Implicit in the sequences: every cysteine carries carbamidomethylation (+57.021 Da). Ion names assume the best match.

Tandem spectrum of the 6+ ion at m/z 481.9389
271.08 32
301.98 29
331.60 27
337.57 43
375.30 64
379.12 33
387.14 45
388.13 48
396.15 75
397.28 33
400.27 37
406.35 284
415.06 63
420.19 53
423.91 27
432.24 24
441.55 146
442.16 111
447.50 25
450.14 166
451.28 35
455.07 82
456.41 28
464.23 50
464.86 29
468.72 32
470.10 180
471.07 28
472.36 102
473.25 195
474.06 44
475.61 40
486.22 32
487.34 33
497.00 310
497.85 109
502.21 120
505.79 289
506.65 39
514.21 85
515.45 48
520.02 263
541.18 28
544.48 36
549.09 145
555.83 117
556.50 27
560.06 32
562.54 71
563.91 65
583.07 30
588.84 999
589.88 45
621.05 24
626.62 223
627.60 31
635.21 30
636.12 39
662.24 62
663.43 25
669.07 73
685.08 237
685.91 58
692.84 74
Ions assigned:
y7++ 406.35
y9++ 505.79
b5 541.18
b13++ 685.08
b16+++ 555.83
b17+++ 588.84
b18+++ or b12-H2O++ 626.62
Sequence: RPASEPHVVPQAVKPAVIQAPSETHIK, 95%
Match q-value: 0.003
Measured neutral mass: 2885.590 Da

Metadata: Digestion protease: trypsin. The method of fragmentation was CID. Low-resolution MS/MS; allow 0.5 m/z on fragment masses.